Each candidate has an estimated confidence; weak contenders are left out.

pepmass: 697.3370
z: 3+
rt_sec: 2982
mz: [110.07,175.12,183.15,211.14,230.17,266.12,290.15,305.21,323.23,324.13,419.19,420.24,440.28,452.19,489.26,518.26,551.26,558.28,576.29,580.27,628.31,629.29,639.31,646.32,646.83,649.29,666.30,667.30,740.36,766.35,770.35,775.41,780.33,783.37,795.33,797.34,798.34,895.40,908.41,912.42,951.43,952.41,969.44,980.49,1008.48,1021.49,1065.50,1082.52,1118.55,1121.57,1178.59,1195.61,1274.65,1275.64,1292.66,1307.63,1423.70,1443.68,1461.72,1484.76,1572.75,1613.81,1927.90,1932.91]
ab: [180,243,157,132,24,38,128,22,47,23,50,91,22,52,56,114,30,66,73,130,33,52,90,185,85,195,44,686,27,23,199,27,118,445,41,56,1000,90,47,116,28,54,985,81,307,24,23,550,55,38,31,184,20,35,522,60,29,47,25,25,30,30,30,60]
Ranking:
1. [TMTpro]-DC[Carbamidomethyl]SMPLIGEHQVEDR - near certain, 99%
Modifications: a TMTpro tag on the N-terminus and carbamidomethylation on C2
Molecular formula: C80[13C]7H141N23[15N]2O30S2
Precursor mass error: -0.1 ppm
Matched intensity: 90%
Protein match: Synapsin-2 (Syn2, Q63537)
Position in protein: 390-404
Taxon: Rattus norvegicus
Cleavage: one end was not made by the enzyme
Explained peaks: 110.07 is Imm-H | 175.12 is y1 | 183.15 is int PL-CO | 211.14 is int PL | 266.12 is int HQ | 290.15 is y2 | 305.21 is intact tag | 324.13 is int GEH | 419.19 is y3 | 420.24 is b1 | 452.19 is int GEHQ | 518.26 is y4 | 580.27 is b2 | 628.31 is y5-H2O | 629.29 is y5-NH3 | 639.31 is a3 | 646.32 is y5 | 646.83 is y11(2+) | 649.29 is b3-H2O | 667.30 is b3 | 766.35 is y6-NH3 | 770.35 is a4 | 780.33 is b4-H2O | 783.37 is y6 | 798.34 is b4 | 895.40 is b5 | 912.42 is y7 | 951.43 is y8-H2O | 952.41 is y8-NH3 | 969.44 is y8 | 980.49 is a6 | 1008.48 is b6 | 1065.50 is y9-NH3 | 1082.52 is y9 | 1121.57 is b7 | 1178.59 is b8 | 1195.61 is y10 | 1274.65 is y11-H2O | 1275.64 is y11-NH3 | 1292.66 is y11 | 1307.63 is b9 | 1423.70 is y12 | 1572.75 is b11

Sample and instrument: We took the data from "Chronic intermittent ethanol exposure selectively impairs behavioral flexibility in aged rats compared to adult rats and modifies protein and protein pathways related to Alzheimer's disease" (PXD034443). The sample material stems from Rattus norvegicus. Sample conditions: material: hippocampus; time: young adult (8 weeks old at start); tmt mix: ethanol gavage and water gavage rats; fraction: 13. Peptides were generated by digestion with trypsin. Source instrument: Q Exactive HF.